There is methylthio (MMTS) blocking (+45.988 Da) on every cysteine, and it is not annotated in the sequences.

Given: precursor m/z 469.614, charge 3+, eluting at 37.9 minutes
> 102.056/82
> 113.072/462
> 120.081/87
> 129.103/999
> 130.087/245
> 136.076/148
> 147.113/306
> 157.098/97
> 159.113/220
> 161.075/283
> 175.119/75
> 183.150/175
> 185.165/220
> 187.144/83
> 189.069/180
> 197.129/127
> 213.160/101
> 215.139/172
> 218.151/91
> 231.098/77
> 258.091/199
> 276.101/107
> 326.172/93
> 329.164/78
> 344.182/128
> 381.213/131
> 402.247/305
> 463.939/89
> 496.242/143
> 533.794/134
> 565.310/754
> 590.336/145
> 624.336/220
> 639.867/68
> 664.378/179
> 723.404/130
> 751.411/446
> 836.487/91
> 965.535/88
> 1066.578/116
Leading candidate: KVN[+0.9840]IIVYATKEK (prob. 65%)
Precursor neutral mass: 1405.820 Da
Interpreted peaks: 129.103 -> y(1)-H2O; 147.113 -> y(1); 130.087 -> y(1)-NH3; 136.076 -> immonium Y; 590.336 -> y(10)(2+); 326.172 -> b(3)-NH3; 463.939 -> parent-NH3(3+); 102.056 -> immonium E; 639.867 -> y(11)(2+)

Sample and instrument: Source species: Mus musculus. The study asks which proteins bind the long non-coding RNA lnc-GD2H in mouse C2C12 myoblasts. Biotinylated lnc-GD2H RNA made by in vitro transcription was incubated with C2C12 protein extract and pulled down with streptavidin beads. A gel band differing from the antisense control was excised for MS identification. Recorded for this sample: strain: C2C12; material: myoblast cell protein extract; treatment: biotinylated lnc-GD2H RNA pulldown; extract: streptavidin RNA pulldown, excised gel band. Proteolysis: trypsin. Recorded on Q Exactive.